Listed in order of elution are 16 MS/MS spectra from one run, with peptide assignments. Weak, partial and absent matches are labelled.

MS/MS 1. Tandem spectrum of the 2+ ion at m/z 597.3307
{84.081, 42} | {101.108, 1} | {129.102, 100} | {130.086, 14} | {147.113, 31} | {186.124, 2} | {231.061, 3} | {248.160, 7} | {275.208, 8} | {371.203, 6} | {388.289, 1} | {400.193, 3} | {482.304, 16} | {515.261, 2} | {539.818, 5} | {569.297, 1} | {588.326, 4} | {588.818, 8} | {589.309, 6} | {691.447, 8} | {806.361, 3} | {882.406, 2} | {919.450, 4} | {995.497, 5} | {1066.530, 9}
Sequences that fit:
#1 DDSGKGFVLKK | very strong
Cleavages seen: 6 of 10
Protein's organism: Pseudomonas putida
Order not fixed by the main ion series: S3-K5, G6-V8
Fragment assignments:
mz,ion
84.081,K-NH3 immonium
101.108,K immonium
129.102,y1-H2O
130.086,y1-NH3
147.113,y1
231.061,b2
275.208,y2
388.289,y3
482.304,y9 2+
539.818,y10 2+
588.326,prec-H2O 2+
588.818,prec-NH3 2+
691.447,y6
806.361,b8
919.450,b9

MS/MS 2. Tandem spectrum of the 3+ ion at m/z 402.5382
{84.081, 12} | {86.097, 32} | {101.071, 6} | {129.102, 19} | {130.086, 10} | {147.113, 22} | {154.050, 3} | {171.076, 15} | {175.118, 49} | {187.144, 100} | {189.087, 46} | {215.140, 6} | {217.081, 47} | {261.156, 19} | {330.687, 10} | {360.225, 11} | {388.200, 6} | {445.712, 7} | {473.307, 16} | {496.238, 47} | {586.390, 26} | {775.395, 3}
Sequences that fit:
#1 TLTDDERLDK | very strong
Cleavages seen: 5 of 9
Protein's organism: Pseudomonas putida
Order not fixed by the main ion series: T1-L2, E6-D9
Fragment assignments:
mz,ion
84.081,K-NH3 immonium
86.097,L/I immonium
129.102,y1-H2O
130.086,y1-NH3
147.113,y1
187.144,a2
189.087,TD-CO internal
215.140,b2
217.081,TD internal
330.687,y5 2+
388.200,y6 2+
445.712,y7 2+
496.238,y8 2+
775.395,y6

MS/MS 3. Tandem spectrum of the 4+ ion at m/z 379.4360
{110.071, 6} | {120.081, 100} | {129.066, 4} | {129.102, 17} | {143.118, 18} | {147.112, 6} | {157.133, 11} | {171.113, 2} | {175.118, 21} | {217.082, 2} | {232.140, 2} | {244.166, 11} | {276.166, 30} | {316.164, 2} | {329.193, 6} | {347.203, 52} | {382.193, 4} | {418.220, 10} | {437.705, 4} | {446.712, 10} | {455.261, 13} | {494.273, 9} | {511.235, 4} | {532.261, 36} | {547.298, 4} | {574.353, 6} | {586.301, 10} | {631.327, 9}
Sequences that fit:
#1 KRFDESEEFATR | very strong
Cleavages seen: 7 of 11
Protein's organism: Pseudomonas putida
Order not fixed by the main ion series: K1-D4, E5-S6
Fragment assignments:
mz,ion
120.081,F immonium
175.118,y1
217.082,ES internal
276.166,y2
329.193,y3-H2O
347.203,y3
382.193,b6 2+
437.705,b7-H2O 2+
446.712,b7 2+
494.273,y4
511.235,b8 2+
547.298,b4

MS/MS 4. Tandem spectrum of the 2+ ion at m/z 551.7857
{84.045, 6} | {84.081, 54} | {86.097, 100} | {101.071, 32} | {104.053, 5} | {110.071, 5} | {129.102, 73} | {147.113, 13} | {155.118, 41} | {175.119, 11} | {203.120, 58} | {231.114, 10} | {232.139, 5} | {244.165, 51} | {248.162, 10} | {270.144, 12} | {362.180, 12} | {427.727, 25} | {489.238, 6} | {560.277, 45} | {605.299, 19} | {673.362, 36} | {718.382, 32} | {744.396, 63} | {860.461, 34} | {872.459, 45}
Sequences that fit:
#1 VMQALAQEGR | very strong
Cleavages seen: 7 of 9
Protein's organism: Pseudomonas putida
Order not fixed by the main ion series: V1-M2, Q7-E8
Fragment assignments:
mz,ion
84.045,E-H2O immonium
86.097,L/I immonium
101.071,Q immonium
104.053,M immonium
175.119,y1
203.120,a2
231.114,b2
232.139,y2
427.727,y8-H2O 2+
489.238,y4
560.277,y5
673.362,y6
744.396,y7
872.459,y8

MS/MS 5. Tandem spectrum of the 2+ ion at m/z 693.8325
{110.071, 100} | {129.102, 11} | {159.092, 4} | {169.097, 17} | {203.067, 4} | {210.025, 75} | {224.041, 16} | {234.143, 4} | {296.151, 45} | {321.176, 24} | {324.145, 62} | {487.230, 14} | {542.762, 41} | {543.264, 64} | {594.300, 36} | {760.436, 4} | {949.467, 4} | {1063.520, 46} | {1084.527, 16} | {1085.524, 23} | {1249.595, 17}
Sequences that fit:
#1 HWNAGQVC[Carbamidomethyl]ISSK | very strong
Cleavages seen: 6 of 11
Protein's organism: Pseudomonas putida
Order not fixed by the main ion series: A4-V7, C8-I9, S11-K12
Fragment assignments:
mz,ion
110.071,H immonium
129.102,y1-H2O
159.092,W immonium
234.143,y2
296.151,a2
321.176,y3
324.145,b2
594.300,y5
949.467,y9
1063.520,y10
1249.595,y11

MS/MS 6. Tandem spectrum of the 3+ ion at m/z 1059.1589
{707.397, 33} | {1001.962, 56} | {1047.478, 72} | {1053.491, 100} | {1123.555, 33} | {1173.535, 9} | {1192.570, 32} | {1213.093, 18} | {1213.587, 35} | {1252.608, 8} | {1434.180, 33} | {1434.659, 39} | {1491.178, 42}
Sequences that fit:
#1 GHNGGGGVDFFKPHETTNAEGNASSPHNLAR | weak
Fragment assignments:
mz,ion
707.397,y6
1001.962,y19 2+
1053.491,prec-NH3 3+
1123.555,y11
1173.535,b12
1213.093,y22 2+
1213.587,y22 2+ isotope
1252.608,y12
1434.180,y28 2+
1491.178,y29 2+

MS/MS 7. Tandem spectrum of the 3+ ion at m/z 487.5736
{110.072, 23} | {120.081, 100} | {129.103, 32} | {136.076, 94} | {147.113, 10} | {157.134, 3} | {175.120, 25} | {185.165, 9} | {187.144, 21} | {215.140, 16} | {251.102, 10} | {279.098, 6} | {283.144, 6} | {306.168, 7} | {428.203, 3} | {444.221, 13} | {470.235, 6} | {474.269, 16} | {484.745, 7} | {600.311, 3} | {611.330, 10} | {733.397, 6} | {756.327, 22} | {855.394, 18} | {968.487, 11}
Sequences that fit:
#1 YDTIIVDEAHER | strong
Cleavages seen: 5 of 11
Protein's organism: Pseudomonas putida
Order not fixed by the main ion series: Y1-D2, T3-I4, D7-E11
Fragment assignments:
mz,ion
110.072,H immonium
136.076,Y immonium
175.120,y1
187.144,TI-CO internal
215.140,TI internal
251.102,a2
279.098,b2
428.203,y7 2+
484.745,y8 2+
756.327,y6
855.394,y7
968.487,y8

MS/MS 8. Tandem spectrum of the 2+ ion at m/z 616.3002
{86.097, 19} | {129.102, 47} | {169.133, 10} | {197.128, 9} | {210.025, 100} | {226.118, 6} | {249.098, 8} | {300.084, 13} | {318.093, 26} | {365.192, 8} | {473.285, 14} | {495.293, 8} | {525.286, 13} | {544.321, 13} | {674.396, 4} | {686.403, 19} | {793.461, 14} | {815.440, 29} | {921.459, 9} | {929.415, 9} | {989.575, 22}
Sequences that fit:
#1 DSDVEAAAGLAGR | very strong
Cleavages seen: 6 of 12
Protein's organism: Pseudomonas putida
Order not fixed by the main ion series: D1-D3, G9-L10, A11-R13
Fragment assignments:
mz,ion
86.097,L/I immonium
300.084,b3-H2O
318.093,b3
473.285,y5
544.321,y6
686.403,y8
815.440,y9
929.415,b10

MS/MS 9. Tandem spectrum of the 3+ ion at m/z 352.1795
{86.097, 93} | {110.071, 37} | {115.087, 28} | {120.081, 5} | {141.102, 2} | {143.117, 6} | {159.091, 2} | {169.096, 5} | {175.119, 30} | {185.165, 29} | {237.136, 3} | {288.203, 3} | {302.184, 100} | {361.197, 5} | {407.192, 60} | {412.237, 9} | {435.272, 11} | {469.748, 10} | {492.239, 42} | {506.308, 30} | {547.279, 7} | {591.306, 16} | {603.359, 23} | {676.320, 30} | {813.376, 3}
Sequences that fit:
#1 AAVHEWWR | very strong
Cleavages seen: 6 of 7
Protein's organism: Pseudomonas putida
Order not fixed by the main ion series: A2-V3
Fragment assignments:
mz,ion
110.071,H immonium
115.087,a2
159.091,W immonium
175.119,y1
237.136,VH internal
361.197,y2
407.192,y5 2+
492.239,y7 2+
547.279,y3
676.320,y4
813.376,y5

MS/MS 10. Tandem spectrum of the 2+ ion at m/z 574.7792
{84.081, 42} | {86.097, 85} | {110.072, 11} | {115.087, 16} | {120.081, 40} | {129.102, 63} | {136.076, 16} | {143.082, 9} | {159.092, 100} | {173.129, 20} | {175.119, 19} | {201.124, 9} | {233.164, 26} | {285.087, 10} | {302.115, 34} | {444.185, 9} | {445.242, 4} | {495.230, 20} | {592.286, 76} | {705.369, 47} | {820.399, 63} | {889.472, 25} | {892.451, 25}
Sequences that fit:
#1 AAWDIGC[Carbamidomethyl]TVR | very strong
Cleavages seen: 5 of 9
Protein's organism: Pseudomonas putida
Order not fixed by the main ion series: G6-V9
Fragment assignments:
mz,ion
86.097,L/I immonium
115.087,a2
143.082,b2
159.092,W immonium
173.129,TV-CO internal
175.119,y1
201.124,TV internal
302.115,WD internal
444.185,b4
495.230,y8-NH3 2+
592.286,y5
705.369,y6
820.399,y7

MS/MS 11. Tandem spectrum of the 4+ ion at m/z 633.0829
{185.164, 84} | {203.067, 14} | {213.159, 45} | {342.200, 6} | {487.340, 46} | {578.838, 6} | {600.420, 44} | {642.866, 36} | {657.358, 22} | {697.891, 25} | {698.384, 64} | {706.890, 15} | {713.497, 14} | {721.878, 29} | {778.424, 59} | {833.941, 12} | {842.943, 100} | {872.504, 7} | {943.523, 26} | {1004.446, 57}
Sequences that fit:
#1 SDLKTESQDLQQEENALIALRK | strong
Cleavages seen: 8 of 21
Protein's organism: Pseudomonas putida
Order not fixed by the main ion series: S1-D2, L3-D9, E13-A16, A19-K22
Fragment assignments:
mz,ion
203.067,b2
487.340,y4
578.838,y10 2+
600.420,y5
642.866,y11 2+
697.891,y12-H2O 2+
698.384,y12-NH3 2+
706.890,y12 2+
713.497,y6
1004.446,b9

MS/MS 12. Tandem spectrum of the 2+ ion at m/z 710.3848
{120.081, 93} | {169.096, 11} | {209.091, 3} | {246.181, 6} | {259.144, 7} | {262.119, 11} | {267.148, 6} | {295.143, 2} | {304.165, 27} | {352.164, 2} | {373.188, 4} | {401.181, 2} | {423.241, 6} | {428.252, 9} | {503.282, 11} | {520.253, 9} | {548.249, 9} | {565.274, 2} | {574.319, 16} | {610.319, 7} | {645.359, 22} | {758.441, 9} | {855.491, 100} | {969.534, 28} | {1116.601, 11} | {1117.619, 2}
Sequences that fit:
#1 VGFFNPIAAGAEVK | very strong
Cleavages seen: 8 of 13
Protein's organism: Pseudomonas putida
Order not fixed by the main ion series: V1-F3, G10-E12, V13-K14
Fragment assignments:
mz,ion
120.081,F immonium
246.181,y2
262.119,FN internal
267.148,FF-CO internal
295.143,FF internal
304.165,b3
352.164,GFF internal
428.252,y9 2+
503.282,y5
548.249,b5-NH3
565.274,b5
574.319,y6
645.359,y7
758.441,y8
855.491,y9
969.534,y10
1116.601,y11

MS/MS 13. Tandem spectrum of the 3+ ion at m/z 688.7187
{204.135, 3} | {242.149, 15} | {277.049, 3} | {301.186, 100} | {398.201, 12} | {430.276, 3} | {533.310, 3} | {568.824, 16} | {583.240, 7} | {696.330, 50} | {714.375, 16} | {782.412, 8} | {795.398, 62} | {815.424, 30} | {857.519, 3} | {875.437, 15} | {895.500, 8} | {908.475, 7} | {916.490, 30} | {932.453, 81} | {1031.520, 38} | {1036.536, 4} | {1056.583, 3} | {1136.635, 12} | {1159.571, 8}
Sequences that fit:
#1 DKLRPGDILGALTGDAGIPGK | weak
#2 DKLRPGDILGALTGDAGLPGK | weak
Fragment assignments (first sequence):
mz,ion
204.135,y2
242.149,LGA internal
301.186,y3
533.310,b10 2+
568.824,b11 2+
714.375,y8
782.412,b7
815.424,y9
895.500,b8
1056.583,y12
1136.635,b11

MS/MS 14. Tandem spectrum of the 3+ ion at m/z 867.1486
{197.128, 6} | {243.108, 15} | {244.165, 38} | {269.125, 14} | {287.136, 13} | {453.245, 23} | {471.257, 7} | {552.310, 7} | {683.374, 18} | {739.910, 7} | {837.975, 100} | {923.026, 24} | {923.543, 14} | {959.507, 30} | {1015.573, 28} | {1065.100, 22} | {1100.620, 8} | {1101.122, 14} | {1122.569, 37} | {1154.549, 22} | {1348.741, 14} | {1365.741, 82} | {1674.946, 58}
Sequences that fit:
#1 GGTALAVNAGLPVLPIAHNAGKFWPK | strong
Cleavages seen: 9 of 25
Protein's organism: Pseudomonas putida
Order not fixed by the main ion series: G1-A4, N8-A9, G10-L11, P12-V13, P15-W24, P25-K26
Fragment assignments:
mz,ion
197.128,PV internal
243.108,NAG internal
244.165,y2
269.125,b4-H2O
287.136,b4
453.245,b6-H2O
471.257,b6
552.310,b7-H2O
683.374,y12 2+
739.910,y13 2+
837.975,y15 2+
923.026,y17 2+
1015.573,y19 2+
1065.100,y20 2+
1100.620,y21 2+
1101.122,y21 2+ isotope
1365.741,y12
1674.946,y15

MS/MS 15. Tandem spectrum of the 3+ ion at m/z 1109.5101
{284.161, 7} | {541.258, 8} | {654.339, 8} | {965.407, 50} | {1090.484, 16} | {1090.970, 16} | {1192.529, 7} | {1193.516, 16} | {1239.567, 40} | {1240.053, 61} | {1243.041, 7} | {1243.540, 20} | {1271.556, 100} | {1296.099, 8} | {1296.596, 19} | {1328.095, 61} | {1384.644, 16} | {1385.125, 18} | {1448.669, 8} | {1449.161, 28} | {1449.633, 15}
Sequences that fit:
#1 TSLEGALLGTGFPFRDGQMADM[Oxidation]DNYLGMFR | very weak
#2 TSLEGALLGTGFPFRDGQM[Oxidation]ADMDNYLGMFR | very weak
#3 TSLEGALLGTGFPFRDGQMADMDNYLGM[Oxidation]FR | very weak
Fragment assignments (first sequence):
mz,ion
284.161,b3-H2O
541.258,b6-H2O
654.339,b7-H2O
1090.484,y18 2+
1192.529,y20 2+
1243.041,y21 2+
1243.540,y21 2+ isotope
1271.556,y22 2+
1296.099,y23-CH4SO 2+
1296.596,y23-CH4SO 2+ isotope
1328.095,y23 2+
1384.644,y24 2+
1448.669,y26 2+

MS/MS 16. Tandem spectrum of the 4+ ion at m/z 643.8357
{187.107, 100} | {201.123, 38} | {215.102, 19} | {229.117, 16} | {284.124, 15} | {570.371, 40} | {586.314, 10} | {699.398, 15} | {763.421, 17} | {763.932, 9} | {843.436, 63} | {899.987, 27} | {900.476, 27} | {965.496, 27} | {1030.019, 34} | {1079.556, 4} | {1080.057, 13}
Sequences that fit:
#1 DVSLVEMIC[Carbamidomethyl]QLLSNERDPLKGR | strong
Cleavages seen: 10 of 21
Order not fixed by the main ion series: D1-V2, S3-L4, S13-D17, P18-R22
Fragment assignments:
mz,ion
187.107,a2
201.123,SL internal
215.102,b2
229.117,VE internal
284.124,b3-H2O
570.371,y5
586.314,y10 2+
699.398,y12 2+
763.421,y13 2+
843.436,y14 2+
899.987,y15 2+
965.496,y16 2+
1030.019,y17 2+
1079.556,y18 2+

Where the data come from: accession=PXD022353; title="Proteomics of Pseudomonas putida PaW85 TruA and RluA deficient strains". In terms of species, the sample is from Pseudomonas putida KT2440. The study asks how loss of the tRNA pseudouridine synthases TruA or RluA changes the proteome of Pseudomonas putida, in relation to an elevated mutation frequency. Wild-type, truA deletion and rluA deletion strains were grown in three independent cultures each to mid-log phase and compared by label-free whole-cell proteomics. Sample conditions: strain: PaW85 (KT2440 isogenic); material: whole cells; genotype: truA deletion; medium: M9 glucose + casamino acids; time: mid-log phase. Digestion enzyme: trypsin. Instrument of acquisition: LTQ Orbitrap XL.